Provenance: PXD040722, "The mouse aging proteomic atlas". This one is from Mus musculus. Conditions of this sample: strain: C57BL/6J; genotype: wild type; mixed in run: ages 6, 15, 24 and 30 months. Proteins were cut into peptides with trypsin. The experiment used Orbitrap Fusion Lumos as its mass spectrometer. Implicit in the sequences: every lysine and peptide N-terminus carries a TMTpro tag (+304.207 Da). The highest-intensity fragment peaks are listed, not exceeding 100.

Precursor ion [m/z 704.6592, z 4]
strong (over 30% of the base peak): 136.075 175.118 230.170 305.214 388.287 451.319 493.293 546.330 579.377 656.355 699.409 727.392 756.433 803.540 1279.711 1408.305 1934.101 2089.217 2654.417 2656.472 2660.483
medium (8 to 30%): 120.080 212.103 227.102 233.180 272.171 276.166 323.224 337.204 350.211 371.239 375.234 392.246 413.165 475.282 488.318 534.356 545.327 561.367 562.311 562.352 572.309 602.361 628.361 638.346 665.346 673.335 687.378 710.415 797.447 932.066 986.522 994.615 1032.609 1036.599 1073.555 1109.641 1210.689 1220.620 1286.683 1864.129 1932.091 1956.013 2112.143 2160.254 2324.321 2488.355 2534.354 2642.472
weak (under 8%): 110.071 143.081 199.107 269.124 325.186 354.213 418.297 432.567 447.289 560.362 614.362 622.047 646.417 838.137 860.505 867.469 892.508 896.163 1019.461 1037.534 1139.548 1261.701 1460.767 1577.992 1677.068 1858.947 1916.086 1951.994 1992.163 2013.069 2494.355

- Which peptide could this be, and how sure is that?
  STYAPEGEVLKNDKPVR (confident)

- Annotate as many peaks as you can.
  136.08 imm(Y) | 175.12 y1 | 305.21 whole tag | 354.21 y3-NH3 | 371.24 y3 | 392.25 b1 | 413.17 int(PEGE) | 475.28 b2-H2O | 493.29 b2 | 628.36 a3 | 638.35 b3-H2O | 656.36 b3 | 727.39 b4 | 803.54 y4 | 892.51 b11^2+ | 932.07 y11^2+ | 1032.61 y6 | 1036.60 y13-NH3^2+ | 1139.55 b8 | 1408.31 prec^2+ | 1577.99 y8 | 1677.07 y9 | 1992.16 y12 | 2013.07 b13 | 2089.22 y13 | 2160.25 y14

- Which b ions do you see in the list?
  b1, b2, b3, b4, b8, b11 and b13.